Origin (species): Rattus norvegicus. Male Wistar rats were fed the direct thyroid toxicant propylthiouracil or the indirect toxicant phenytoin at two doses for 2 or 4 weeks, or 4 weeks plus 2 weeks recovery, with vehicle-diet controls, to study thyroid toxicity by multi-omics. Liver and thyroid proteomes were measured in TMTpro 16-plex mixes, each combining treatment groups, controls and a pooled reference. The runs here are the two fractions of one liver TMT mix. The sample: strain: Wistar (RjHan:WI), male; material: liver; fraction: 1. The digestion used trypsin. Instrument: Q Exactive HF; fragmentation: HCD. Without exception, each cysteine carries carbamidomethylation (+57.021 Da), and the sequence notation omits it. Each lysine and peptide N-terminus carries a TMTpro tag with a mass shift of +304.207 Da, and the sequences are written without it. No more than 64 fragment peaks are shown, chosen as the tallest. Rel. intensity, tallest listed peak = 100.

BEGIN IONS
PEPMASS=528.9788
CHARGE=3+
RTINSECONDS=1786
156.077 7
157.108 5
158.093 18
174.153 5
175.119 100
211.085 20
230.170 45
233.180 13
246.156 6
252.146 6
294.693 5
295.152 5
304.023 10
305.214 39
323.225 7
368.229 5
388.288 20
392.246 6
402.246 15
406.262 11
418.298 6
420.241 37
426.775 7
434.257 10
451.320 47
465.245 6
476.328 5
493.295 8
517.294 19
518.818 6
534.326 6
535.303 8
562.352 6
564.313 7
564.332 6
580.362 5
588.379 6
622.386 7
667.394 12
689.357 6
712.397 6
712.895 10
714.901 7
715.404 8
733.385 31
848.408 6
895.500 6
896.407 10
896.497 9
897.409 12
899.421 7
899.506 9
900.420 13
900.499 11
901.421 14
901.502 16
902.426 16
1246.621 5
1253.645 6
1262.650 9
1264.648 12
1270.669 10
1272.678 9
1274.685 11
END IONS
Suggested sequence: KDTTEQVR
How sure: 0.95
Not ruled out: n/a
Calculated monoisotopic mass: 1583.9128 Da | Mass error: +1.1 ppm | Intensity explained: 28% | Backbone bonds with an ion: 4 of 7 | Neutral mass: 1583.915 Da | Stretches of unproven order: T3-E5, Q6-V7
Ion assignments:
ion	m/z
y1-H2O+	157.108
y1-NH3+	158.093
y1+	175.119
tag ion	305.214
y3+	402.246
b2++	426.775
b4-H2O++	518.818
y6+	733.385
y7+	848.408